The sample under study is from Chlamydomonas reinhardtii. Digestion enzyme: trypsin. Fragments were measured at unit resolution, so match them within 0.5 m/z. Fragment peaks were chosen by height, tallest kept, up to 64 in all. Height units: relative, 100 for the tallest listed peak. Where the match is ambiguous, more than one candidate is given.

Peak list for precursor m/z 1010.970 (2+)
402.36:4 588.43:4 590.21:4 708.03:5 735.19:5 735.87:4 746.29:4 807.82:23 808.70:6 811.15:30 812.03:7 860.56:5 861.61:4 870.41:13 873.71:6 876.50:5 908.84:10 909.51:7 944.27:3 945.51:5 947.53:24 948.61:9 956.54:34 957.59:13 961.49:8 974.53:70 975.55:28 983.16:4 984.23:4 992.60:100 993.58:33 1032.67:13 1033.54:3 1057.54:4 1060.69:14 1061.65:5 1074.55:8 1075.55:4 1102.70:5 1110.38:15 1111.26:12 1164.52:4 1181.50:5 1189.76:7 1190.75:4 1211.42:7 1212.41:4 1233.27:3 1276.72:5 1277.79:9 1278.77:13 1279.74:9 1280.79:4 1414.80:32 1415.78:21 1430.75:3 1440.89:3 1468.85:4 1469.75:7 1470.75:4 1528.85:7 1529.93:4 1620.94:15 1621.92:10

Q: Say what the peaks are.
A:
402.36 → y4
588.43 → y5
590.21 → b6-NH3
708.03 → y13 2+
860.56 → y8
873.71 → y16 2+
908.84 → y17 2+
947.53 → y9
948.61 → y9 M+1
961.49 → b9
1057.54 → b10-NH3
1060.69 → y10
1061.65 → y10 M+1
1074.55 → b10
1075.55 → b10 M+1
1189.76 → y11
1190.75 → y11 M+1
1414.80 → y13
1415.78 → y13 M+1
1528.85 → y14
1529.93 → y14 M+1

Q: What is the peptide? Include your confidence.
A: GFAGC(+57.02)NPQELSNSAWALAK (99%)